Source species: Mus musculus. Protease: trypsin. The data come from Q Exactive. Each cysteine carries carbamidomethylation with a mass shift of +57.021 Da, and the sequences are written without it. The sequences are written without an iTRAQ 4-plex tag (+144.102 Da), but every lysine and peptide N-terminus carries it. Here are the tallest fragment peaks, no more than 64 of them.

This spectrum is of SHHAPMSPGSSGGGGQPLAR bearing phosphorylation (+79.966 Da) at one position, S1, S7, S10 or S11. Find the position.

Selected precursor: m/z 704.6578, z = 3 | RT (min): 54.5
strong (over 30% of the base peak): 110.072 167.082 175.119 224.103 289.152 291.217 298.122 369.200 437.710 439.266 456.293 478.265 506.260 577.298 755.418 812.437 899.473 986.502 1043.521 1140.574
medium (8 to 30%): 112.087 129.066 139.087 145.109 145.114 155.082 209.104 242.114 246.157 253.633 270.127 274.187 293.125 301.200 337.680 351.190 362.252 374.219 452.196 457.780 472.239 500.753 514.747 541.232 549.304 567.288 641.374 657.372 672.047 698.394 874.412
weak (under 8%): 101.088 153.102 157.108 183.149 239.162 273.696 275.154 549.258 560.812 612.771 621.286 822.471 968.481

When tested against y11 at 986.502, y12 at 1043.521 and y13 at 1140.574, the placement at S7 holds and the placement at S10 does not. The fragment evidence, y10 at 899.473, y11 at 986.502 and y12 at 1043.521, agrees with S7 but not with S11. The evidence from b4^2 at 289.152, b3 at 506.260 and b4 at 577.298 fits S7 and not S1. Site assignment: S7 (SHHAPMS(+79.97)PGSSGGGGQPLAR).

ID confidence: firm
Marked peaks: b4 577.298 | b3 506.260 | y1 175.119 | y9 812.437 | y4 456.293 | y10 899.473 | immonium H 110.072 | internal PGS-H2O 224.103 | y8 755.418 | y11 986.502 | b4^2 289.152 | a3 478.265 | b2 369.200 | y12 1043.521 | b7-H3PO4^2 437.710 | y4-NH3 439.266 | y13 1140.574 | cleaved tag 145.109 | y7 698.394 | y2 246.157 | immonium R-NH3 112.087 | a4 549.304 | b2-H2O 351.190 | b7-H3PO4 874.412 | internal HA 209.104 | internal PGS 242.114 | b3^2 253.633 | internal PG 155.082 | b5^2 337.680 | b9-H3PO4^2 514.747 | y6 641.374 | y1-H2O 157.108